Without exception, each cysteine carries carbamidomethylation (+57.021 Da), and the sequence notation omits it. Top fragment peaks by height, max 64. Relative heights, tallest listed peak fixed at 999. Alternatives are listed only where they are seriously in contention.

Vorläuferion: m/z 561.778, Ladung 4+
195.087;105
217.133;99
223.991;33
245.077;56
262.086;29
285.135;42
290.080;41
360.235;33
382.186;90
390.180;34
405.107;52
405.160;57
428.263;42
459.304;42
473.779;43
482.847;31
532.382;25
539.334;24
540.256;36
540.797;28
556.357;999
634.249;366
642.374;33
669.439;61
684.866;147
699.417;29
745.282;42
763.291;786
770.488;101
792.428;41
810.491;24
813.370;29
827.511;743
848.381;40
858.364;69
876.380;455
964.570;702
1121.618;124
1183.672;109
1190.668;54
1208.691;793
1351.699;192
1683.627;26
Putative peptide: KTCEDELCPFHGTLPVRGK
ID confidence: near certain, 99%
Formula: C96H154N28O30S2 | Monoisotopic mass: 2243.0827 Da | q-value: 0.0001 | Taxon: Nitrososphaera viennensis | Measured neutral mass: 2243.083 Da | Order not shown by the fragments: K1-C3, E4-D5, P9-F10, R17-K19
Peak annotations:
- 195.09: int HG
- 245.08: int ED
- 262.09: int TC
- 285.14: int FH
- 290.08: int CE
- 360.24: y3
- 382.19: int PFH
- 390.18: b3
- 405.11: int CED
- 405.16: int CPF
- 459.30: y4
- 473.78: y9-H2O^2
- 539.33: y5-NH3
- 540.26: int PFHGT
- 556.36: y5
- 634.25: b5
- 669.44: y6
- 684.87: y12^2
- 745.28: b6-H2O
- 763.29: b6
- 770.49: y7
- 810.49: y8-NH3
- 827.51: y8
- 848.38: a7
- 858.36: b7-H2O
- 876.38: b7
- 964.57: y9
- 1190.67: y11-H2O
- 1208.69: y11
- 1351.70: y12-NH3

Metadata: Source species: Nitrososphaera viennensis EN76. Experimental condition: strain: EN76; material: cells; treatment: copper limitation (TETA chelator); time: 13 days; extract: TRIzol protein extract. Protease used: trypsin. Spectra were acquired on Q Exactive Plus. Fragment m/z values are singly charged equivalents where a charge could be assigned, and as recorded otherwise.